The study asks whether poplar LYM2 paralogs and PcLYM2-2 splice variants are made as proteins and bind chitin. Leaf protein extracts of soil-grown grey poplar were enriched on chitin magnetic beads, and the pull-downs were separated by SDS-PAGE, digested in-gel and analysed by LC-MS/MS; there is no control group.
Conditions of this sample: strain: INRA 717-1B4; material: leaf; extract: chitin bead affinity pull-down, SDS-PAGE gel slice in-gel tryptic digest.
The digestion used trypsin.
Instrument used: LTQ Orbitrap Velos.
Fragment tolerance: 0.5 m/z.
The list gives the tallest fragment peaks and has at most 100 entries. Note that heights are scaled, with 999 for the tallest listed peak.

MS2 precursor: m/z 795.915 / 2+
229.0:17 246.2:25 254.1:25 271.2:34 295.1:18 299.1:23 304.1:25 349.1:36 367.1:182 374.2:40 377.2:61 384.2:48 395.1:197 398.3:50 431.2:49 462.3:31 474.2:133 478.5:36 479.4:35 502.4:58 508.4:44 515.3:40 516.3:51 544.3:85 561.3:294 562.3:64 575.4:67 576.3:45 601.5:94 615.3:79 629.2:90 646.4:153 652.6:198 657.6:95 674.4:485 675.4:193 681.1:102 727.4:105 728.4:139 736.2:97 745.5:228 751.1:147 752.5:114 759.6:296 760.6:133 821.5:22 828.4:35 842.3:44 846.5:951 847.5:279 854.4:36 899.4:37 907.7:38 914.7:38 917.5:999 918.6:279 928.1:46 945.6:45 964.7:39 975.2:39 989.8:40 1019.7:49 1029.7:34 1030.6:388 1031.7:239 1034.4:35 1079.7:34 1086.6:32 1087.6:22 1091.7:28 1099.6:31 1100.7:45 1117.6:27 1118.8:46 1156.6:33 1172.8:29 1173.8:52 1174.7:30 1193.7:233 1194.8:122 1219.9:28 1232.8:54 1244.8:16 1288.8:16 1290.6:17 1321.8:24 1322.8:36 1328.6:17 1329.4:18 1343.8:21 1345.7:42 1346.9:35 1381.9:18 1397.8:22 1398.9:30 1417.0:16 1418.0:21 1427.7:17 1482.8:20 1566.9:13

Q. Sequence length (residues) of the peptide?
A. It contains 16 residues.

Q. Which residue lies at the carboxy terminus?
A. R, that is, arginine.

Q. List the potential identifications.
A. VGLQYLAGDISGGNAR, secure

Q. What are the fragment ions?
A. y_2 = 246.2; y_5 = 474.2; y_8 2+ = 395.1; y_9 = 846.5; y_10 = 917.5; y_11 = 1030.6; y_12 = 1193.7; y_13 = 1321.8; b_4 = 398.3; b_7 = 745.5; b_11 = 1117.6; b_14 = 1345.7; y_9-H2O = 828.4; y_13-H2O 2+ = 652.6; b_6-NH3 = 657.6; b_7-H2O = 727.4; b_7-NH3 = 728.4; b_11-H2O = 1099.6; b_11-NH3 = 1100.7; b_12-H2O = 1156.6; a_6 = 646.4; b_5-NH3 or y_6-NH3 = 544.3; y_6 or b_5 = 561.3; y_7 or b_6 = 674.4; y_9 M+1 = 847.5; y_10 M+1 = 918.6; y_11 M+1 = 1031.7; y_12 M+1 = 1194.8; b_14 M+1 = 1346.9

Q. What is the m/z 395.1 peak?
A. At m/z 395.1 the ion is y_8 2+, which denotes the last 8 residues (DISGGNAR), charge 2+.

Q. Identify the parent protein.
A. Translation initiation factor eIF2B subunit delta (POPTR_012G059300, B9I2P5, Populus trichocarpa), residues 342 to 357; the same sequence is also encoded elsewhere (other genes: 1).

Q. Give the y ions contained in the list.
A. y2, y5, y8, y9, y10, y11, y12 and y13.

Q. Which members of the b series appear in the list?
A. b4, b7, b11 and b14.